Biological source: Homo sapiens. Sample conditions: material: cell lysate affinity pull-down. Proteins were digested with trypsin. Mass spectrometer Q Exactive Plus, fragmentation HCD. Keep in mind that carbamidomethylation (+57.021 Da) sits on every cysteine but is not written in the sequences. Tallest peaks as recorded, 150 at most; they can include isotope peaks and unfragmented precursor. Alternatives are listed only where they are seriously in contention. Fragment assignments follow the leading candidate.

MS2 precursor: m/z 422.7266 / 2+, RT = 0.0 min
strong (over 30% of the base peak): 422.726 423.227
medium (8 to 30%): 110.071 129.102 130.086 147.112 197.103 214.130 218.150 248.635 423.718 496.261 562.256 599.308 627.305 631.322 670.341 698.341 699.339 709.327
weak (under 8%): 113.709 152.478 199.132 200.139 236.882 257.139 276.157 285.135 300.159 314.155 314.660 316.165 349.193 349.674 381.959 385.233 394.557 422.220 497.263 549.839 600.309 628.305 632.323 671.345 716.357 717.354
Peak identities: y1-H2O at 129.10, y1-NH3 at 130.09, y1 at 147.11, b2-NH3 at 197.10, y2-H2O at 200.14, b2 at 214.13, y2 at 218.15, b5++ at 248.64, b6++ at 314.16, b6++ M+1 at 314.66, y6++ at 316.17, y3 at 349.19, b7++ at 349.67, prec++ at 422.73, prec++ M+1 at 423.23, b5 at 496.26, b5 M+1 at 497.26, a6 at 599.31, a6 M+1 at 600.31, b6 at 627.31, b6 M+1 at 628.31, y6 at 631.32, y6 M+1 at 632.32, a7 at 670.34, a7 M+1 at 671.35, b7 at 698.34, b7 M+1 at 699.34
Possible identities:
  GRPGQMAK (0.90)
Mods: none | Elemental formula: C34H61N13O10S | Mass error: +0.2 ppm | Explained intensity: 82% | Bond coverage: 4 of 7 | Species: Homo sapiens | Observed mass: 843.439 Da | Residues whose order the peaks leave open: G1-R2, P3-Q5